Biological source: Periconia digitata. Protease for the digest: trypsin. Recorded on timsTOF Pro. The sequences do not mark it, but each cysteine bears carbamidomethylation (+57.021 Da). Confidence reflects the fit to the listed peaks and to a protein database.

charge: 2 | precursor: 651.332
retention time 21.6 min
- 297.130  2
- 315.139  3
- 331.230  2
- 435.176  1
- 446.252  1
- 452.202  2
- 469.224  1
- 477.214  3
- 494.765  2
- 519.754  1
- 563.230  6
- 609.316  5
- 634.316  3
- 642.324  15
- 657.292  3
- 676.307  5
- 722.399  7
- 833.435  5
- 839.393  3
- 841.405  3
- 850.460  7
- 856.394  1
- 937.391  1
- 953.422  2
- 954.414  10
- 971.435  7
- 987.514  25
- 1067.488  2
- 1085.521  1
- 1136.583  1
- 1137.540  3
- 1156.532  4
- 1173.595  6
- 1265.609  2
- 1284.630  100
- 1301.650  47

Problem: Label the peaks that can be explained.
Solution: y3 at 331.23 | y4 at 446.25 | y5 at 609.32 | y6 at 722.40 | y7 at 850.46 | y8 at 987.51 | y9 at 1173.60 | b2 at 315.14 | b3 at 452.20 | b6 at 856.39 | b7 at 971.44 | y7-NH3 at 833.44 | b2-H2O at 297.13 | b3-NH3 at 435.18 | b4-NH3 at 563.23 | b5-NH3 at 676.31 | b6-NH3 at 839.39 | b7-H2O at 953.42 | b7-NH3 at 954.41 | b7-H2O(2+) at 477.21 | b8-NH3 at 1067.49 | b9-H2O at 1137.54 | precursor-H2O(2+) at 642.32 | precursor at 1301.65

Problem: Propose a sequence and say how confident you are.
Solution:
1) QWHQLYDIAK 0.99

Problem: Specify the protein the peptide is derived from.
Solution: DUF1772-domain-containing protein (PDIGIT_LOCUS6202, A0A9W4UBH4), residues 51 to 60.

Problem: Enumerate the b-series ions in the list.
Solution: b2, b3, b6 and b7.

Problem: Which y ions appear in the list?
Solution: y3, y4, y5, y6, y7, y8 and y9.